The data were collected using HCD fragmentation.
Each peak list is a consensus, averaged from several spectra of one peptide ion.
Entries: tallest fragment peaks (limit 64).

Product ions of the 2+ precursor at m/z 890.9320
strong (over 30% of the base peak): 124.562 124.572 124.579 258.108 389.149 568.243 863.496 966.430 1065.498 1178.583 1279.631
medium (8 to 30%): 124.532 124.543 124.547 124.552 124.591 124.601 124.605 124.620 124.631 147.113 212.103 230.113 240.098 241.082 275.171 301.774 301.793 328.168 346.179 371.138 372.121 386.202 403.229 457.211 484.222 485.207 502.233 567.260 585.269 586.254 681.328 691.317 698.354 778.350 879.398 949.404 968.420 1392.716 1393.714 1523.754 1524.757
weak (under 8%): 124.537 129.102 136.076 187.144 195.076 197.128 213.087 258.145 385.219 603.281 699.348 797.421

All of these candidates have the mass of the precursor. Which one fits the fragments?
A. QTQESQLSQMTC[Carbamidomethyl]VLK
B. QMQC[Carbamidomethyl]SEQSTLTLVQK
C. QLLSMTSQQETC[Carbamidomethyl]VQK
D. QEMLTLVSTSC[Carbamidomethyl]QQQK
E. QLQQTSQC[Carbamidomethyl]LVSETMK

D, QEMLTLVSTSC[Carbamidomethyl]QQQK. Matched b and y ions: 2 for A, 3 for B, 2 for C, 16 for D and 2 for E.

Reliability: 99%
Identified fragments: 129.102 y1-H2O, 147.113 y1, 230.113 a2, 240.098 b2-H2O, 241.082 b2-NH3, 258.108 b2, 258.145 y2-NH3, 275.171 y2, 328.168 MLT-H2O internal, 346.179 MLT internal, 371.138 b3-H2O, 372.121 b3-NH3, 385.219 y3-H2O, 386.202 y3-NH3, 389.149 b3, 403.229 y3, 484.222 b4-H2O, 485.207 b4-NH3, 502.233 b4, 585.269 b5-H2O, 586.254 b5-NH3, 603.281 b5, 691.317 y5, 698.354 b6-H2O, 699.348 b6-H2O 13C, 778.350 y6, 797.421 b7-H2O, 879.398 y7, 949.404 y8-NH3, 966.430 y8, 1065.498 y9, 1178.583 y10, 1279.631 y11, 1392.716 y12, 1393.714 y12 13C, 1523.754 y13, 1524.757 y13 13C